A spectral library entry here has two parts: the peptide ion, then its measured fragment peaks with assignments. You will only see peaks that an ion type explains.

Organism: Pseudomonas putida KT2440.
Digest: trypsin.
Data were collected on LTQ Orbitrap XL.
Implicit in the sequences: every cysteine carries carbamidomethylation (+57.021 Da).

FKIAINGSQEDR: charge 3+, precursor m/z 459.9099
mz:120.081 ab:100.0 (imm. F);
mz:157.133 ab:21.3 (internal IA-CO);
mz:175.118 ab:97.3 (y(1));
mz:185.128 ab:29.3 (internal IA);
mz:265.122 ab:5.3 (y(4)-H2O²⁺);
mz:276.171 ab:20.0 (b(2));
mz:290.145 ab:27.5 (y(2));
mz:419.187 ab:53.0 (y(3));
mz:530.218 ab:26.1 (y(4)-NH3);
mz:547.244 ab:68.4 (y(4));
mz:573.370 ab:5.1 (b(5));
mz:691.295 ab:34.1 (y(6))
Est. probability: 98%